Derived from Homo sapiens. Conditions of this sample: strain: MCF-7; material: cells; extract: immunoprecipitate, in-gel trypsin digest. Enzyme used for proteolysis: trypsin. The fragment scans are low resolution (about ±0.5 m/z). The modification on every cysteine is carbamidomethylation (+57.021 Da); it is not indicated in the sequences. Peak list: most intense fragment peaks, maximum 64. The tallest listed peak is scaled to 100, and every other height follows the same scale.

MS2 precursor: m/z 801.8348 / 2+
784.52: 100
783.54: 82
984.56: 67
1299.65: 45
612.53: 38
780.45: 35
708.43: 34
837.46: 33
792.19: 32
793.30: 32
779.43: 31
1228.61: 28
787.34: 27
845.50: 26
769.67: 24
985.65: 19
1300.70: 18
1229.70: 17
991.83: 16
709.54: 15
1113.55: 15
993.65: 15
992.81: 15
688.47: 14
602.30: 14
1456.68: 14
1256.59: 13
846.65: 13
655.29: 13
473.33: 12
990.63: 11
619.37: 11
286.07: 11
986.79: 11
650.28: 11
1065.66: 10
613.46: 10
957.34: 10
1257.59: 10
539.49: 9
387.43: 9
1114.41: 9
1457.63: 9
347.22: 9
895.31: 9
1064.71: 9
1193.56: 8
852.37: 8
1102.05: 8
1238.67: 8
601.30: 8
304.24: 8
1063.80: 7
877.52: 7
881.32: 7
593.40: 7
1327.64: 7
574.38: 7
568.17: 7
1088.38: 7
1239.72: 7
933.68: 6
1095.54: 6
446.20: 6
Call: (+42.01)-FNADEFEDM(+15.99)VAEK - possible
Precursor neutral mass: 1601.655 Da
Identified fragments:
593.40,y5
708.43,y6
837.46,y7
984.56,y8
1113.55,y9
1228.61,y10
1299.65,y11
650.28,y11++
304.24,b2
619.37,b5
895.31,b7
1256.59,b10
1327.64,b11
1456.68,b12
1095.54,y9-H2O
473.33,b4-NH3
601.30,b5-H2O
602.30,b5-NH3
877.52,b7-H2O
1238.67,b10-H2O
347.22,a3 or y3
709.54,y6 isotope
985.65,y8 isotope
1114.41,y9 isotope
1229.70,y10 isotope
1239.72,b10-H2O isotope
1257.59,b10 isotope
1300.70,y11 isotope
1457.63,b12 isotope